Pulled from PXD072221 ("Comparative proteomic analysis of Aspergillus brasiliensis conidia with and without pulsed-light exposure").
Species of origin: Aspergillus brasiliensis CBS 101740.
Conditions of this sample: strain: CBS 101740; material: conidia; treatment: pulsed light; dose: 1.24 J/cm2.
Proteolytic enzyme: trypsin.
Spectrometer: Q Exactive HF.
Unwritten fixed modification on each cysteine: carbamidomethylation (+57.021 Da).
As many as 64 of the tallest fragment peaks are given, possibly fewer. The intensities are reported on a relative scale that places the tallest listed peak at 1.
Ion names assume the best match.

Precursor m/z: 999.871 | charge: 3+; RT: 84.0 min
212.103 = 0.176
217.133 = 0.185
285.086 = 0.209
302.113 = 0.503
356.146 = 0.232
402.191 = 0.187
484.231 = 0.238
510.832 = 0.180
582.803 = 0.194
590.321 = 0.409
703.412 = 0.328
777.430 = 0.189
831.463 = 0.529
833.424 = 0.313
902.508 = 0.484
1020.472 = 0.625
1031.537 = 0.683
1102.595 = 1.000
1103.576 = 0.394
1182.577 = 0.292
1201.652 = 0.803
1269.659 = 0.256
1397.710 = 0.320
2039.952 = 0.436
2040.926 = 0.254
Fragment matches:
590.321 y5
703.412 y6
831.463 y7
833.424 b15-H2O 2+
902.508 y8
1031.537 y9
1102.595 y10
1201.652 y11
1269.659 y23-NH3 2+
1397.710 b12
Likeliest peptide: IDTLEQELVRAEAQSLVAEAQLTNVTR
Confidence: 90%
Formula: C127H217N37O46
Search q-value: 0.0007
From protein: Sphingolipid long chain base-responsive protein LSP1 (ASPBRDRAFT_25232, A0A1L9V0Y8)
Location: 520-546
Protein's organism: Aspergillus brasiliensis
Order not shown by the fragments: I1-E12, A13-L16, T23-R27